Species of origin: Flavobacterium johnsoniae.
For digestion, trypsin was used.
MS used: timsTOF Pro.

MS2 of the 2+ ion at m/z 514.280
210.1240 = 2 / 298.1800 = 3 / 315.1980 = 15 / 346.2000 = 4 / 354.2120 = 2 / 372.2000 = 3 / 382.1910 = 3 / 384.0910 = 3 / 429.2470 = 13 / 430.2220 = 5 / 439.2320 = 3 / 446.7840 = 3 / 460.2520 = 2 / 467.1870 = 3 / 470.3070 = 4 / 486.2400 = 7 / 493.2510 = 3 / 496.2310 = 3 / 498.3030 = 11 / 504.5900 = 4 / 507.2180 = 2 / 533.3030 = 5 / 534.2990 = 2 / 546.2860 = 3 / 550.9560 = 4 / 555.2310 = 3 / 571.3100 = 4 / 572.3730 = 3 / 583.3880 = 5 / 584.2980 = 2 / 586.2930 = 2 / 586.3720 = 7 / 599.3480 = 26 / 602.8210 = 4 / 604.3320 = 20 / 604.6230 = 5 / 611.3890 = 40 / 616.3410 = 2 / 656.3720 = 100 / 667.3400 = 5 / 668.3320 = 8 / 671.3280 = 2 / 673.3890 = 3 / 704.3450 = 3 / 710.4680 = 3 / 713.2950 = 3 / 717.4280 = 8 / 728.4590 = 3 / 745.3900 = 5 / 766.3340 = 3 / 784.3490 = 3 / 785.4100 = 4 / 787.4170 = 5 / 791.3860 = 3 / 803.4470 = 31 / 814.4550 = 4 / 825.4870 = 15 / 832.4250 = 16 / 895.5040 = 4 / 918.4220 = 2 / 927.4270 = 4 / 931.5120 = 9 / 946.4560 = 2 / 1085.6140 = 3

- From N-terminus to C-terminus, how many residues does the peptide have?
  Residue count: 9.

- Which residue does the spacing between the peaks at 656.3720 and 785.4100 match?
  A residue mass of 129.0426, that of glutamate (E), matches the observed gap of 129.0380.

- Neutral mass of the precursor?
  A neutral mass of 1026.545 Da follows from (m/z − 1.00728) × 2.

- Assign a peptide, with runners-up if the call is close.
  KNENIAPNK
Probability correct: 0.90

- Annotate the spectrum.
  429.2470 is y(4), 486.2400 is b(4), 656.3720 is y(6), 785.4100 is y(7)
Probably co-isolated: LRDLIVDIAEEKK (3+), giving 498.3030 is b(4), 604.3320 is y(5), 611.3890 is b(5), 825.4870 is b(7), 931.5120 is y(8)